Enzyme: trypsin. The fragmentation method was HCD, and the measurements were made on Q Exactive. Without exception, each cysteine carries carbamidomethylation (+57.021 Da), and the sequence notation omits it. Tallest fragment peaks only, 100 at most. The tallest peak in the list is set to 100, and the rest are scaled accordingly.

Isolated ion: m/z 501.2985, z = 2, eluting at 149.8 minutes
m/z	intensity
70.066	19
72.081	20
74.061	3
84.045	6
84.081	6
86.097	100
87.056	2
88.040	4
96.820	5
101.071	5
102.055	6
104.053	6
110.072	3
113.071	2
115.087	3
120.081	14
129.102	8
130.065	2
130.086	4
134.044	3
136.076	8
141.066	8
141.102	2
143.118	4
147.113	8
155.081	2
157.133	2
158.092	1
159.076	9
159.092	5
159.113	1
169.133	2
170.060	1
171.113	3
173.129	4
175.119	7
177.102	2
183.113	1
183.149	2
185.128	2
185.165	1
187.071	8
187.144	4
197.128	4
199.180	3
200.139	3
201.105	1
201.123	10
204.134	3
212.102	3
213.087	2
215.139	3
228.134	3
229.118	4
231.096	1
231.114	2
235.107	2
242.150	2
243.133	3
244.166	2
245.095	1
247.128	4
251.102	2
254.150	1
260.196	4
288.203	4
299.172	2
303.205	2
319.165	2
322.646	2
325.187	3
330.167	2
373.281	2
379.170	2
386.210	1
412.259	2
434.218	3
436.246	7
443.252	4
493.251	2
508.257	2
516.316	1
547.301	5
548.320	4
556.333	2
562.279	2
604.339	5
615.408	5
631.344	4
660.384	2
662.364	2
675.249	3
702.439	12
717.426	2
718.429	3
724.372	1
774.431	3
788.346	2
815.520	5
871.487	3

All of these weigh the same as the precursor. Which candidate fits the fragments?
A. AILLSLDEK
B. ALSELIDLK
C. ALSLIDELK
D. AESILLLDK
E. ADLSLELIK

(E)
How many b and y ions does each candidate match? 2 for A, 3 for B, 3 for C, 1 for D and 7 for E.

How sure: 0.98
Annotated peaks:
- 84.045: immonium E-H2O
- 84.081: immonium K-NH3
- 86.097: immonium L/I
- 88.040: immonium D
- 102.055: immonium E
- 129.102: y1-H2O
- 130.086: y1-NH3
- 147.113: y1
- 159.076: a2
- 187.071: b2
- 260.196: y2
- 330.167: internal SLE
- 373.281: y3
- 443.252: internal LSLE
- 615.408: y5
- 702.439: y6
- 815.520: y7